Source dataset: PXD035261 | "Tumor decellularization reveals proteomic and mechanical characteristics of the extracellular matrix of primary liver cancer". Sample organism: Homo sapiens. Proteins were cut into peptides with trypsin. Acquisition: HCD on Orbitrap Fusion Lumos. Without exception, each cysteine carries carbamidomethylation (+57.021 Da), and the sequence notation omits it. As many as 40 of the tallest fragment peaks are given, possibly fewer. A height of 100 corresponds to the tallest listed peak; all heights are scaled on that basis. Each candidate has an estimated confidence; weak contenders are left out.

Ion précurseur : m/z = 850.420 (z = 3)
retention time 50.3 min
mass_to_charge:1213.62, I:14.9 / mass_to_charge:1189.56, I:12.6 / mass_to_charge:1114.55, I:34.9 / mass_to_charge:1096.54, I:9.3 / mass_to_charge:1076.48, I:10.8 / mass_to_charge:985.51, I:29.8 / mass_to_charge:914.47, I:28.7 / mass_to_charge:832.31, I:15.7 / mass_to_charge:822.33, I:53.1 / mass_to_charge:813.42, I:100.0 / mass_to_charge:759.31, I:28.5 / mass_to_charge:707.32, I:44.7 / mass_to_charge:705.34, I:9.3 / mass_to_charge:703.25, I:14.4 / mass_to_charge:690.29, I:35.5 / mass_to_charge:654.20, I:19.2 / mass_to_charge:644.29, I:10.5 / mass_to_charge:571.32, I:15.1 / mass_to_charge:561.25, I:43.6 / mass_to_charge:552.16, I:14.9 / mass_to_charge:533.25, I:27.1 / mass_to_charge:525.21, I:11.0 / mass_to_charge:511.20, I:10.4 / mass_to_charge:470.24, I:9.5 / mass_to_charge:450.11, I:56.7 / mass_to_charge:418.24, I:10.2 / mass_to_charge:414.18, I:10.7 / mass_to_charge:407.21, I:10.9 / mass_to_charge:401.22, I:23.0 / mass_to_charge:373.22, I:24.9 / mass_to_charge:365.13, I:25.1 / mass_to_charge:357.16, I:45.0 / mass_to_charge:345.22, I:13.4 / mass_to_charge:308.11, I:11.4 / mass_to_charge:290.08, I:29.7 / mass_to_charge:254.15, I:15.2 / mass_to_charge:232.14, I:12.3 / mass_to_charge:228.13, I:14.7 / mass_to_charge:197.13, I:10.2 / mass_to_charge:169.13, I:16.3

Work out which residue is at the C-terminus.
Arginine (R)

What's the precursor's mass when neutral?
Applying (m/z − 1.00728) × 3 yields 2548.238 Da.

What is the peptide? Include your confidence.
VQCFGLEQGGLFVEATPQQDIGR
Conf.: firm

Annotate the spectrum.
ion	m/z
b2	228.13
y2	232.14
y3	345.22
int CFG	365.13
y7 2+	407.21
b6	705.34
y7	813.42
y8	914.47
y9	985.51
b10	1076.48
y10-H2O	1096.54
y10	1114.55
b11	1189.56
y11	1213.62

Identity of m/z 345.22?
At m/z 345.22 the ion is y3, which denotes the last 3 residues (IGR), charge 1+.